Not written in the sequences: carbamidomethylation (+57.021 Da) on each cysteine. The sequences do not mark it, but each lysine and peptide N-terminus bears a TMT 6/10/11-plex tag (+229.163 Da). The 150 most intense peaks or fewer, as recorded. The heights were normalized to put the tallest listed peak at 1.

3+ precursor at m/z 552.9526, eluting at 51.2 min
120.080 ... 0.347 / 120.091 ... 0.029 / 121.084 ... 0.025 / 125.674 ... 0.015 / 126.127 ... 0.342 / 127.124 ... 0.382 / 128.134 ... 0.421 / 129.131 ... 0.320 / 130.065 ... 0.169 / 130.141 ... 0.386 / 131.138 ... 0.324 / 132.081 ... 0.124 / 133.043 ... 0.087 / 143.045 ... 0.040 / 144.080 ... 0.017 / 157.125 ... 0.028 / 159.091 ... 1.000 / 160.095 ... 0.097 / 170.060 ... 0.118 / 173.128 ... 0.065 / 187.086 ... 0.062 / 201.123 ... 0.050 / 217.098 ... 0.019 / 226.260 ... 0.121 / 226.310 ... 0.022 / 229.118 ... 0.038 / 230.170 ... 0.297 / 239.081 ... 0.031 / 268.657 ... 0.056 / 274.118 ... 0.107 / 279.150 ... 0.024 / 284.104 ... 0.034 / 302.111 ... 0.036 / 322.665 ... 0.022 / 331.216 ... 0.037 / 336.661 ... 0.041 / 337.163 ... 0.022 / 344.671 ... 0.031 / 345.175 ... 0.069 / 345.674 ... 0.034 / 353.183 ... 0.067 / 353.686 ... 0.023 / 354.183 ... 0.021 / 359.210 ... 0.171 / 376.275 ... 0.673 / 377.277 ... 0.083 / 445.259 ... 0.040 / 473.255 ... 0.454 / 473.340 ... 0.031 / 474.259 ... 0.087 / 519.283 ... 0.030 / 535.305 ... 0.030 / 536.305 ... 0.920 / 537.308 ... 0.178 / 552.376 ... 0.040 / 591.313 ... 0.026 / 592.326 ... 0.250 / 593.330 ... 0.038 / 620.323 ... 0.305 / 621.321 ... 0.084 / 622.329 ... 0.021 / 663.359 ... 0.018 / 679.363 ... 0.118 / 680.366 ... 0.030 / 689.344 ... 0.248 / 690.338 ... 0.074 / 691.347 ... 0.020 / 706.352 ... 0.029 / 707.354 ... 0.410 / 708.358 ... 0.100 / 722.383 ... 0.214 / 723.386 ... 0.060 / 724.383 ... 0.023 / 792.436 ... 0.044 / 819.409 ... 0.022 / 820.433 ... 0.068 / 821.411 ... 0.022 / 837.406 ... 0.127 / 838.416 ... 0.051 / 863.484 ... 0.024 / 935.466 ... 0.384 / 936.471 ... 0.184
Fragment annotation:
- y1 +K, 376.275
- y2 +C, 536.305
- y2^2+, 268.657
- y3 +W, 722.383
- y4 +D, 837.406
- b1 +E, 359.210
- b2 +N, 473.255
- b3 +F, 620.323
- b4 +S, 707.354
- b5 +L, 820.433
- b6 +D, 935.466
- y2-NH3, 519.283
- y3-NH3^2+, 353.183
- b4-H2O, 689.344
- a1, 331.216
- a2, 445.259
- a3, 592.326
- a4, 679.363
- int(SL-CO), 173.128
- int(SL), 201.123
- int(LD), 229.118
- int(DW-CO), 274.118
- int(DW), 302.111
- immonium F, 120.080
- immonium C(cam), 133.043
- immonium W, 159.091
- tag ion, 230.170
- reporter, 126.127
- reporter, 127.124
- reporter, 128.134
- reporter, 129.131
- reporter, 130.141
- reporter, 131.138
- immonium F iso1, 121.084
- immonium W iso1, 160.095
- y3-NH3^2+ iso1, 353.686
- y1 iso1, 377.277
- b2 iso1, 474.259
- y2 iso1, 537.308
- a3 iso1, 593.330
- b3 iso1, 621.321
- b3 iso2, 622.329
- a4 iso1, 680.366
- b4 iso1, 708.358
- y3 iso1, 723.386
- y3 iso2, 724.383
- y4 iso1, 838.416
- b6 iso1, 936.471
Likeliest peptide: ENFSLDWCK, 0.99
Molecular formula: C69[13C]8H115N15[15N]2O21S | Precursor error: -1.4 ppm | Share of listed intensity explained: 87% | Bonds covered: 8 of 8 | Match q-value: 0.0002 | Neutral mass: 1655.836 Da

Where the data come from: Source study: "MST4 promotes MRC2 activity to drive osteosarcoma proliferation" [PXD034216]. Species: Homo sapiens. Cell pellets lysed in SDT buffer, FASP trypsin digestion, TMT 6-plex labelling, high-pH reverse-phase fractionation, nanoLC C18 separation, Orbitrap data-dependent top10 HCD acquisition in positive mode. The sample: strain: SaOS-2; material: osteosarcoma cells; tmt mix: MST4 overexpression and empty vector control, three replicates each. Proteolysis: trypsin. Which instrument and fragmentation? Orbitrap Fusion and HCD.